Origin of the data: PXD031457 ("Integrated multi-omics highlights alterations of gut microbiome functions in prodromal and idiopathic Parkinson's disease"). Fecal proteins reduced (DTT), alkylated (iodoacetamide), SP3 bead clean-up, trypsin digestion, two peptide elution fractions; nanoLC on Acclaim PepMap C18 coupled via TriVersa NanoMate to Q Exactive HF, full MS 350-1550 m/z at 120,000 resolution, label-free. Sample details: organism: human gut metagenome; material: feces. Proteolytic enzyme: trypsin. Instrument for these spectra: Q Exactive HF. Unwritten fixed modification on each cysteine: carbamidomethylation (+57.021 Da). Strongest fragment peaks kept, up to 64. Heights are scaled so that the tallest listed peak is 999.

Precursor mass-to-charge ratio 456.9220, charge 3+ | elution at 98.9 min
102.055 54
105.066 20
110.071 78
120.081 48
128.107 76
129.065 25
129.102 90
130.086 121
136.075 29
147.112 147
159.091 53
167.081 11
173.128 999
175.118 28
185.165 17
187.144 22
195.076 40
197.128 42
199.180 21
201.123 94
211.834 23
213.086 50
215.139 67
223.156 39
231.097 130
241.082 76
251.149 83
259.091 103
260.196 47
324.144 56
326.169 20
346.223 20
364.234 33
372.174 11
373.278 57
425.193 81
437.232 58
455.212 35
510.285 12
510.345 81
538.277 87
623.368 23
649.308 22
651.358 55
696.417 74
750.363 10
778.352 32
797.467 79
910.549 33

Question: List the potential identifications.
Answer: SIEELTWHLIK, 0.99

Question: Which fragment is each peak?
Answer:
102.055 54 imm(E)
105.066 20 unassigned
110.071 78 imm(H)
120.081 48 unassigned
128.107 76 unassigned
129.065 25 unassigned
129.102 90 y1-H2O
130.086 121 y1-NH3
136.075 29 unassigned
147.112 147 y1
159.091 53 imm(W)
167.081 11 unassigned
173.128 999 a2
175.118 28 unassigned
185.165 17 unassigned
187.144 22 y3++
195.076 40 unassigned
197.128 42 int(LT-H2O)
199.180 21 unassigned
201.123 94 b2
211.834 23 unassigned
213.086 50 unassigned
215.139 67 int(LT)
223.156 39 int(HL-CO)
231.097 130 int(EE-CO)
241.082 76 int(EE-H2O)
251.149 83 int(HL)
259.091 103 int(EE)
260.196 47 y2
324.144 56 int(WH)
326.169 20 unassigned
346.223 20 unassigned
364.234 33 int(HLI)
372.174 11 int(IEE)
373.278 57 y3
425.193 81 int(TWH)
437.232 58 int(WHL)
455.212 35 unassigned
510.285 12 unassigned
510.345 81 unassigned
538.277 87 int(LTWH)
623.368 23 unassigned
649.308 22 unassigned
651.358 55 unassigned
696.417 74 y5
750.363 10 unassigned
778.352 32 unassigned
797.467 79 y6
910.549 33 y7

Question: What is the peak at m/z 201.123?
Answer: m/z 201.123 is labelled b2, which refers to the first 2 residues (SI), charge 1+.

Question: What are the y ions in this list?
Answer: y1, y2, y3, y5, y6 and y7.

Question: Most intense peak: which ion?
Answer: The ion a2 gives the peak at m/z 173.128; it corresponds to the first 2 residues (SI), charge 1+, minus CO.